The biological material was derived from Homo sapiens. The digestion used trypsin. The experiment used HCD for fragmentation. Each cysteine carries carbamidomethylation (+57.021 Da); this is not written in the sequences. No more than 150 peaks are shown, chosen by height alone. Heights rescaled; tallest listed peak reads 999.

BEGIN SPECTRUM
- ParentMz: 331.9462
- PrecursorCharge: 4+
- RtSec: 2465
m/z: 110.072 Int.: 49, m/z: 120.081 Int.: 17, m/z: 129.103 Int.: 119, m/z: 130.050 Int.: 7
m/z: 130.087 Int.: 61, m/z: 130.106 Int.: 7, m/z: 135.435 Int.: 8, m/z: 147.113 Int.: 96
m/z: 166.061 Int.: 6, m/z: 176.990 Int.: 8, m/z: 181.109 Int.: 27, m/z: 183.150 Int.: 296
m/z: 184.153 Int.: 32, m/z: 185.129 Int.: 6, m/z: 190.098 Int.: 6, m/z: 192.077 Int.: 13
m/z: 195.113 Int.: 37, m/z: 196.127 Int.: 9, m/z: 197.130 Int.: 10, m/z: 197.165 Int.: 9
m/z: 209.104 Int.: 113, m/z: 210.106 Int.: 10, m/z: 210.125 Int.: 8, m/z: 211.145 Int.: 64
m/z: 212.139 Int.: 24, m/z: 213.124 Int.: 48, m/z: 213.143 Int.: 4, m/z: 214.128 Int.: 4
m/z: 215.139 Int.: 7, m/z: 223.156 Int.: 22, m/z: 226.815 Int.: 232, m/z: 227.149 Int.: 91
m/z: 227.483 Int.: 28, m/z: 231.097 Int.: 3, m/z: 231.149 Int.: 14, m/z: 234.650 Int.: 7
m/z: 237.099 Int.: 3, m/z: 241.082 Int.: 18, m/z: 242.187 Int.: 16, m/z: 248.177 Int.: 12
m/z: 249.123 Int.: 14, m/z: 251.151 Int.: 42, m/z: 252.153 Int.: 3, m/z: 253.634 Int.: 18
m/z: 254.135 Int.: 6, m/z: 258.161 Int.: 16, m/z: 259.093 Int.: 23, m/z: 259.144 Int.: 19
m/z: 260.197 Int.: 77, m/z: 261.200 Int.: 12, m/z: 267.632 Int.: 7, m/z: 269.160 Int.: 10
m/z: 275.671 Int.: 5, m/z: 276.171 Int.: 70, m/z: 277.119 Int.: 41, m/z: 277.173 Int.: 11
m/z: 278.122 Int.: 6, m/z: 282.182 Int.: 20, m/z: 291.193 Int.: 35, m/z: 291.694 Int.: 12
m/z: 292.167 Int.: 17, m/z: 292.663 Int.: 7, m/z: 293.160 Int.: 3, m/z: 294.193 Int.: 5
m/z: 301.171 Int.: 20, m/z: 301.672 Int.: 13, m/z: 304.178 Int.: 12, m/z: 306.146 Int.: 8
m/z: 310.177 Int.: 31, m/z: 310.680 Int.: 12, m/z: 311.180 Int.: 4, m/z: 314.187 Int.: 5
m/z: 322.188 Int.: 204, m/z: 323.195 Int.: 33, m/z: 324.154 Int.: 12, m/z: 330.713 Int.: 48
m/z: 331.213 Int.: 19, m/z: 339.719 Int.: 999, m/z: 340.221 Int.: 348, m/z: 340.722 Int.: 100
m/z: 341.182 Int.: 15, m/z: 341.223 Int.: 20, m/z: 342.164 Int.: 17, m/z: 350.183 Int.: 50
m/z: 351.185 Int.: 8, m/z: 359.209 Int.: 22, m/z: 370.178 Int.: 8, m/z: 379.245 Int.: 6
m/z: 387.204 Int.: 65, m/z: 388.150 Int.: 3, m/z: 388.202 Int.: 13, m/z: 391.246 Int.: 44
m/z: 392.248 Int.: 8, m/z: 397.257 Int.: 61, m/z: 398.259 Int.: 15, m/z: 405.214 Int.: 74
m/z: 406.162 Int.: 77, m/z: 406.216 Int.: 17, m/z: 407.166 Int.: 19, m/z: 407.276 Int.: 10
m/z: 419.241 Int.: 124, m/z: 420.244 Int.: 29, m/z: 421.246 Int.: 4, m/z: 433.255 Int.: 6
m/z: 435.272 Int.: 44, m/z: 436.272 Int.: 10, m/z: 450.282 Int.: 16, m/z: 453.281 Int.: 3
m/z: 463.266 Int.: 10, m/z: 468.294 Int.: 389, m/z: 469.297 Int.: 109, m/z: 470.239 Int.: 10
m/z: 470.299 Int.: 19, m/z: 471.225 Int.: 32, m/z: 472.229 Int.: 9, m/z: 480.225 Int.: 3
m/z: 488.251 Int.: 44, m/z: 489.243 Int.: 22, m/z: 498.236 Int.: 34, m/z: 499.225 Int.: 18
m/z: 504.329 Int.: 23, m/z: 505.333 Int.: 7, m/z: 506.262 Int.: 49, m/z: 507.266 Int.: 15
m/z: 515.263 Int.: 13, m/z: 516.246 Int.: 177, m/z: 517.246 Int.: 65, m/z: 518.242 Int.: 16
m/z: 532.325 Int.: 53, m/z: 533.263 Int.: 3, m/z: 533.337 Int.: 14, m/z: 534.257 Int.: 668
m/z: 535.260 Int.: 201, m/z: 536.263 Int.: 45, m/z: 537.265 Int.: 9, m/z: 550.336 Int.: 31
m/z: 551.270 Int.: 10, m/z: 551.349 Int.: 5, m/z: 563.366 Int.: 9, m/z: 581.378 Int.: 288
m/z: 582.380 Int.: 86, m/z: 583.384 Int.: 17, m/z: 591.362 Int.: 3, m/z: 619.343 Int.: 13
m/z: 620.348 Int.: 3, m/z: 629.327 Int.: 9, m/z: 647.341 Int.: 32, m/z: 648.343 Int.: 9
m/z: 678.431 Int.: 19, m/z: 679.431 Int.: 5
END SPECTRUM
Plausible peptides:
- KFEEIPIAHIK (0.99)
PTMs: none; Formula: C63H101N15O16; Calculated mass: 1323.7551 Da; Precursor error: +0.5 ppm; Share of listed intensity explained: 86%; Bonds covered: 9 of 10; Species: Homo sapiens; Measured neutral mass: 1323.756 Da; Order not fixed by the main ion series: K1-F2
Fragment ions:
y6²⁺: 339.719
b4: 534.257
y4: 468.294
y6²⁺ 13C: 340.221
int. IP-CO: 183.150
y5: 581.378
y6³⁺: 226.815
int. IAH: 322.188
b4 13C: 535.260
b4-H2O: 516.246
int. PIAH: 419.241
y1-H2O: 129.103
int. AH: 209.104
y4 13C: 469.297
y6²⁺ 13C2: 340.722
y1: 147.113
y6³⁺ 13C: 227.149
y5 13C: 582.380
int. FEE: 406.162
y2: 260.197
b3: 405.214
b2: 276.171
b4-H2O 13C: 517.246
b3-H2O: 387.204
int. IP: 211.145
y3: 397.257
y1-NH3: 130.087
int. PIAHI: 532.325
a4: 506.262
immonium H: 110.072
b4 13C2: 536.263
int. IAHI: 435.272
int. HI: 251.151
int. FE: 277.119
y5²⁺: 291.193
int. IP-CO 13C: 184.153
b5: 647.341
int. PIAH 13C: 420.244
y6³⁺ 13C2: 227.483
int. AH-CO: 181.109
int. EE: 259.093
int. HI-CO: 223.156
int. PIA: 282.182
y6²⁺ 13C3: 341.223
b2-NH3: 259.144
int. FEE 13C: 407.166
y4 13C2: 470.299
y6: 678.431
int. EE-H2O: 241.082
y5 13C2: 583.384
b3 13C: 406.216
immonium F: 120.081
b2-H2O: 258.161
y4-H2O: 450.282
y2-H2O: 242.187
y3 13C: 398.259
a4 13C: 507.266
int. FE-CO: 249.123
a5: 619.343
y2 13C: 261.200
a2: 248.177
y5²⁺ 13C: 291.694
b2 13C: 277.173
int. AH 13C: 210.106
int. IAHI 13C: 436.272
b5-H2O: 629.327
b5 13C: 648.343
b4 13C3: 537.265
y4²⁺: 234.650
b4²⁺: 267.632
y1-H2O 13C: 130.106
y3-H2O: 379.245
int. FE 13C: 278.122
int. IA: 185.129
y6 13C: 679.431
int. PIAH 13C2: 421.246
a5 13C: 620.348
int. FEE-H2O: 388.150
int. EE-CO: 231.097
int. HI 13C: 252.153